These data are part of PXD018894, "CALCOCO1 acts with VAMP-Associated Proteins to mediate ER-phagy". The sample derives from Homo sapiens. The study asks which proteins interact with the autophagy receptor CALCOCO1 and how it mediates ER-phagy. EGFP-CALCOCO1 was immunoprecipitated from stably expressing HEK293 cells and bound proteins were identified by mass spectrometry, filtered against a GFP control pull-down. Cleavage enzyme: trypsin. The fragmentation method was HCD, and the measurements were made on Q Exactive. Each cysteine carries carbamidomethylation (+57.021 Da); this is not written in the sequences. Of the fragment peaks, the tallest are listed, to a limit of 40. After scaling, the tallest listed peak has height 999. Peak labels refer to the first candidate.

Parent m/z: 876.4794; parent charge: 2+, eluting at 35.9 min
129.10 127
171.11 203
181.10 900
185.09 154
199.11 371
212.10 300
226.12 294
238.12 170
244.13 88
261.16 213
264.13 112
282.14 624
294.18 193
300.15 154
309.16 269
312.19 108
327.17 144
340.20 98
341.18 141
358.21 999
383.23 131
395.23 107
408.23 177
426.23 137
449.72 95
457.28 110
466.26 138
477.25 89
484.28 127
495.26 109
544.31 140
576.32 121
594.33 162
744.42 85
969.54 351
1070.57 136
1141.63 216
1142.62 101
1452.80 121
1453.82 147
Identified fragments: 129.10 [y1-H2O], 171.11 [a2], 181.10 [b2-H2O], 199.11 [b2], 212.10 [PN internal], 226.12 [PQ internal], 244.13 [y2-NH3], 261.16 [y2], 282.14 [b3-H2O], 294.18 [PTI-H2O internal], 300.15 [b3], 309.16 [TPQ-H2O internal], 312.19 [PTI internal], 327.17 [TPQ internal], 340.20 [y3-H2O], 341.18 [y3-NH3], 358.21 [y3], 383.23 [PTIA internal], 426.23 [PQTV internal], 457.28 [y4], 484.28 [PTIAT internal], 544.31 [y5], 744.42 [y7], 969.54 [y9], 1070.57 [y10], 1141.63 [y11], 1452.80 [y14]
Peptide: PTTPTIATPQTVSVPNK
Reliability: 99%
Modified residues: none
Formula: C77H130N20O26
Calculated monoisotopic mass: 1750.9465 Da
Precursor mass error: -1.3 ppm
Bond coverage: 10 of 16
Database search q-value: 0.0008
Protein: Transcription initiation factor TFIID subunit 9B (TAF9B, Q9HBM6)
Position in protein: 155-171
Protein's organism: Homo sapiens
Precursor neutral mass: 1750.944 Da
Order not fixed by the main ion series: P1-T2, P4-I6, P9-Q10, T11-V12, N16-K17